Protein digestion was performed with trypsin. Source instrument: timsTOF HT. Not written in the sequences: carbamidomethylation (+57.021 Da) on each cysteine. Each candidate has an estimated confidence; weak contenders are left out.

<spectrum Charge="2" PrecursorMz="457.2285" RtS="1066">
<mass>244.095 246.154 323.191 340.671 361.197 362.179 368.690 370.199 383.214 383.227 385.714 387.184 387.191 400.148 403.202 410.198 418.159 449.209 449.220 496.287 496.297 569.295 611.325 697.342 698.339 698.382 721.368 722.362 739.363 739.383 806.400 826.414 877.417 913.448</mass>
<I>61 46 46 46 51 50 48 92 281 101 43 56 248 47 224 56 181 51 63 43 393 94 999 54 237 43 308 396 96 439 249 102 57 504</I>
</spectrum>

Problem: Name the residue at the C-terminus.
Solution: Arginine, i.e. R.

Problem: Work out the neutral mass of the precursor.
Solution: (m/z − 1.00728) × 2 = 912.442 Da.

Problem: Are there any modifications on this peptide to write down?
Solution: No modifications to list.

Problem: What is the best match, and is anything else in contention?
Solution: SSQDIHAR [almost certain]

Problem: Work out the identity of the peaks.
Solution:
| m/z | ion |
|---|---|
| 246.154 | y_2 |
| 370.199 | y_6++ |
| 383.214 | y_3 |
| 400.148 | b_4-H2O |
| 418.159 | b_4 |
| 496.297 | y_4 |
| 611.325 | y_5 |
| 721.368 | y_6-H2O |
| 722.362 | y_6-NH3 |
| 739.383 | y_6 |
| 826.414 | y_7 |
| 913.448 | prec |

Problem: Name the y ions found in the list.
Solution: y2, y3, y4, y5, y6 and y7.